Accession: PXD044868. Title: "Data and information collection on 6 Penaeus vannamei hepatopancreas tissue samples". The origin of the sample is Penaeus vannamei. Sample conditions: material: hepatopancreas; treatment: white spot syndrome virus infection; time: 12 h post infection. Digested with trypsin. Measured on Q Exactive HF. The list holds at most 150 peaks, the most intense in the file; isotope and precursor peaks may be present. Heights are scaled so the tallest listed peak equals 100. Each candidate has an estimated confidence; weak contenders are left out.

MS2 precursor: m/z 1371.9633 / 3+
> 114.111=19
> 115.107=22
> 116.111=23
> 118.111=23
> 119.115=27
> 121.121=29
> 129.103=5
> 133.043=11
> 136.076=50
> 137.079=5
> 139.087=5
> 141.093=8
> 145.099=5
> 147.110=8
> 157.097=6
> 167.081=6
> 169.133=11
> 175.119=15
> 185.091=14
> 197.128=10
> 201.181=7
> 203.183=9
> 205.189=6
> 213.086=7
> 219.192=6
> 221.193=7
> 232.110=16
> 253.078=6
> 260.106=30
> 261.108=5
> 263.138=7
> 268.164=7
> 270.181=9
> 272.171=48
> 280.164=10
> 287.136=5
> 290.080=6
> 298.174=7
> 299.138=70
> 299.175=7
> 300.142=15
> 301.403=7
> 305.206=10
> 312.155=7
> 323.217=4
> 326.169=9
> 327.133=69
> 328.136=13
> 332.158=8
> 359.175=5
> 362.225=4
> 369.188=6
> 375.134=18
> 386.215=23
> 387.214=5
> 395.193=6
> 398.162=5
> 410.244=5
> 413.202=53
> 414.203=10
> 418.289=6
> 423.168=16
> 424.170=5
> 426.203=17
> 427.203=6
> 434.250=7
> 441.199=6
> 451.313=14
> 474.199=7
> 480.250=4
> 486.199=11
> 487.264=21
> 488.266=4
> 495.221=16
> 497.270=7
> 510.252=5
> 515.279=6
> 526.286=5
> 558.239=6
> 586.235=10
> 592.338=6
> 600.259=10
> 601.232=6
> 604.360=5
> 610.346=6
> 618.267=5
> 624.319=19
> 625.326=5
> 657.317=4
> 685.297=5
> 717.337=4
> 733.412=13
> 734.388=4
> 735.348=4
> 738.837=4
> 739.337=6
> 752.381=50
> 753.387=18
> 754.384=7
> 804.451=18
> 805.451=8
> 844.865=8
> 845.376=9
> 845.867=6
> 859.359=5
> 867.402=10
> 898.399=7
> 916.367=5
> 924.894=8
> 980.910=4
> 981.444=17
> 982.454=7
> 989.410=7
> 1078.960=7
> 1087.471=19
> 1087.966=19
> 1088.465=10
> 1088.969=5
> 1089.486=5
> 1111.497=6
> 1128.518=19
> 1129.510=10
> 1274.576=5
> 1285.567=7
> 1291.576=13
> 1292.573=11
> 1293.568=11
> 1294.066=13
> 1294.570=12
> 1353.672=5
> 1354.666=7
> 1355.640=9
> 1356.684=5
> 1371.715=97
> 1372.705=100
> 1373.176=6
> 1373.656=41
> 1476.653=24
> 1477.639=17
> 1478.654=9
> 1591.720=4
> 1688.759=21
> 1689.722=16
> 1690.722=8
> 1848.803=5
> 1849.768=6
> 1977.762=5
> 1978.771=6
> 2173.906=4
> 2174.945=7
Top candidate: YYVC[+57.0215]VDTSGTGVLLPSIDPVEC[+57.0215]PDGQYFNDQHTNPR (99%)
Modified residues: carbamidomethylation on C4 and carbamidomethylation on C22
Theoretical neutral mass: 4112.8520 Da
Explained intensity: 64%
Protein: Peritrophin-44-like protein (C7M84_008578, A0A423T995)
Protein positions: 45-80
Residues the ladder does not order: D6-L14, P15-D18, P19-V20, P23-D24, G25-Q26
Fragment annotation:
175.119 → y1
272.171 → y2
386.215 → y3
487.264 → y4
624.319 → y5
752.381 → y6
867.402 → y7
981.444 → y8
1128.518 → y9
1291.576 → y10
1476.653 → y12
738.837 → y12++
1688.759 → y14
844.865 → y14++
1848.803 → y15
924.894 → y15++
989.410 → y16++
2173.906 → y18
1087.471 → y18++
1293.568 → y22++
327.133 → b2
426.203 → b3
586.235 → b4
685.297 → b5
369.188 → y3-NH3
735.348 → y6-NH3
1111.497 → y9-NH3
1274.576 → y10-NH3
916.367 → y15-NH3++
980.910 → y16-NH3++
1078.960 → y18-NH3++
299.138 → a2
558.239 → a4
129.103 → GV-CO internal
157.097 → GV internal
167.081 → PS-H2O internal
169.133 → PV-CO internal
185.091 → PS internal
197.128 → PV internal
213.086 → DP internal
232.110 → VC[+57.0215]-CO internal
260.106 → VC[+57.0215] internal
263.138 → YV internal
270.181 → GVL internal
280.164 → LPS-H2O internal
290.080 → EC[+57.0215] internal
298.174 → LPS internal
312.155 → DPV internal
326.169 → IDP internal
359.175 → VC[+57.0215]V internal
375.134 → C[+57.0215]VD internal
413.202 → PSID internal
423.168 → YVC[+57.0215] internal
441.199 → DPVE internal
474.199 → VC[+57.0215]VD internal
486.199 → PVEC[+57.0215] internal
510.252 → PSIDP internal
133.043 → C(cam) immonium
136.076 → Y immonium
114.111 → tag reporter
115.107 → tag reporter
116.111 → tag reporter
118.111 → tag reporter
119.115 → tag reporter
121.121 → tag reporter
137.079 → Y immonium M+1
261.108 → VC[+57.0215] internal M+1
300.142 → a2 M+1
328.136 → b2 M+1
414.203 → PSID internal M+1
424.170 → YVC[+57.0215] internal M+1
427.203 → b3 M+1
488.266 → y4 M+1
625.326 → y5 M+1
739.337 → y12++ M+1
753.387 → y6 M+1
754.384 → y6 M+2
982.454 → y8 M+1
1087.966 → y18++ M+1
1088.465 → y18++ M+2
1088.969 → y18++ M+3
1292.573 → y10 M+1
1294.066 → y22++ M+1
1294.570 → y22++ M+2